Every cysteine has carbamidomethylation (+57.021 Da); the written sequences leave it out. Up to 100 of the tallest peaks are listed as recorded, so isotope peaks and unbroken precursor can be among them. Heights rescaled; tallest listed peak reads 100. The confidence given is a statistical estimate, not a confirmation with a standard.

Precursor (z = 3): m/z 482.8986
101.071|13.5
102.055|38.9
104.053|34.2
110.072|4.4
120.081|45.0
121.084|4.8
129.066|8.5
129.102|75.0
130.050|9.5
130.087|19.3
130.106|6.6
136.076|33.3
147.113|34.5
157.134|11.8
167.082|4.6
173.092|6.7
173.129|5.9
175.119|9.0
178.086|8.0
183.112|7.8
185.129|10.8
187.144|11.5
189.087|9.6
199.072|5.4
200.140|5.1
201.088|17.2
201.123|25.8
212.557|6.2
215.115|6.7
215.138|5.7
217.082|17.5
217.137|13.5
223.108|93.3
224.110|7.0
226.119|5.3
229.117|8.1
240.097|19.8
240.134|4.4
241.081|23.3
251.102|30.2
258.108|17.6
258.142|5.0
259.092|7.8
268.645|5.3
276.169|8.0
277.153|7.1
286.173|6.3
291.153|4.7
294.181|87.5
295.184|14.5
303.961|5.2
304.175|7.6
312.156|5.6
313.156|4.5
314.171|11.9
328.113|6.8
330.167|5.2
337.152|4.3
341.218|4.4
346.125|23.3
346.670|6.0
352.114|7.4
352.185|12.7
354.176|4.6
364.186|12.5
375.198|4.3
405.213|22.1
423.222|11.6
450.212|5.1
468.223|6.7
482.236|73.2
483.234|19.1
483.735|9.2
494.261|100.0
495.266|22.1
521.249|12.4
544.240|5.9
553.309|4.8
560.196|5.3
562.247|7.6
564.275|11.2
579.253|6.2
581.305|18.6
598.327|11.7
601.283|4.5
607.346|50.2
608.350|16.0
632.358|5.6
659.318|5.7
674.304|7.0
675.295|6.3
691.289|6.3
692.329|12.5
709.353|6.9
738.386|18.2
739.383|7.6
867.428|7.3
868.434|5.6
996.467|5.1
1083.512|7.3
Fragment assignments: imm E at 102.055, imm M at 104.053, imm F at 120.081, imm F isotope at 121.084, y1-H2O at 129.102, y1-NH3 at 130.087, y1-H2O isotope at 130.106, imm Y at 136.076, y1 at 147.113, IA-CO internal at 157.134, AE-CO internal at 173.092, LS-CO internal at 173.129, LS-H2O internal at 183.112, IA internal at 185.129, SE-CO internal at 189.087, SE-H2O internal at 199.072, AE internal at 201.088, LS internal at 201.123, SE internal at 217.082, a2 at 223.108, a2 isotope at 224.110, EE-H2O internal at 241.081, b2 at 251.102, EE internal at 259.092, y2-H2O at 276.169, y2-NH3 at 277.153, y2 at 294.181, y2 isotope at 295.184, y5^2 at 304.175, LSE-H2O internal at 312.156, IAE internal at 314.171, SEE-H2O internal at 328.113, LSE internal at 330.167, SEE internal at 346.125, b3 at 364.186, y3-H2O at 405.213, y3 at 423.222, y4 at 494.261, y4 isotope at 495.266, b5-H2O at 562.247, y5 at 607.346, y5 isotope at 608.350, b6-H2O at 691.289, y6 at 738.386, y6 isotope at 739.383, y7 at 867.428, y7 isotope at 868.434, y8 at 996.467, y9 at 1083.512
Candidate: SYLSEEMIAEFK
Assignment confidence: almost certain, 99%
Theoretical neutral mass: 1445.6748 Da
Mass error: -0.6 ppm
Intensity explained: 69%
Cleavages seen: 10 of 11
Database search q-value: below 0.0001
Taxon: Mus musculus
Residues the ladder does not order: S1-Y2

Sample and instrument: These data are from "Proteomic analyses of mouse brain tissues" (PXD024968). The sample under study is from Mus musculus. Protease: trypsin. Instrument used: Q Exactive HF. Fragmentation used: HCD.